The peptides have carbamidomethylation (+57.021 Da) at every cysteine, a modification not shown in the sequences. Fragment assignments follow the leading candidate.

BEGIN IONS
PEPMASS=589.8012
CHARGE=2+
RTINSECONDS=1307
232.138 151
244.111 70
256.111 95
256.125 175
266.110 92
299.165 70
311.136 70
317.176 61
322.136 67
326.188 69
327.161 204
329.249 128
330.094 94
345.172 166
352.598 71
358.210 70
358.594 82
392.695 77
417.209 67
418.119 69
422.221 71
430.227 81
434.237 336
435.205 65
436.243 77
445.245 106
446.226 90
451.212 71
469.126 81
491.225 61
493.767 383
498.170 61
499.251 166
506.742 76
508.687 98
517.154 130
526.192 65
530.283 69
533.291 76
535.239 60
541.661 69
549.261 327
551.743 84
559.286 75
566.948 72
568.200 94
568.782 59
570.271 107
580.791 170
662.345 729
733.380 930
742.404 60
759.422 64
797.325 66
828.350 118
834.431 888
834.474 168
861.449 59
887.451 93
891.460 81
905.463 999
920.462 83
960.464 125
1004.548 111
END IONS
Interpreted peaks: b(3)-H2O at 256.125, b(4)-H2O at 327.161, b(4) at 345.172, y(4)-NH3 at 417.209, y(4) at 434.237, b(5) at 446.226, y(10)-H2O++ at 493.767, b(6)-H2O at 499.251, y(5) at 549.261, prec-H2O++ at 580.791, y(6) at 662.345, y(7) at 733.380, y(8) at 834.431, y(9)-H2O at 887.451, y(9) at 905.463, y(10) at 1004.548
Best hit: SSVATAIDTGTR, 99%
Calculated mass: 1177.5939 Da; Mass error: -5.1 ppm; Source protein: Uncharacterized protein (CCNA_01861, A0A0H3C9A4); Position in protein: 276-287

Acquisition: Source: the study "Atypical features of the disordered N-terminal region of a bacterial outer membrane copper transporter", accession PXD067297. Biological source: Caulobacter vibrioides NA1000. Experimental condition: strain: NA1000; medium: PYE. The protease used was trypsin. MS/MS acquired on timsTOF Pro.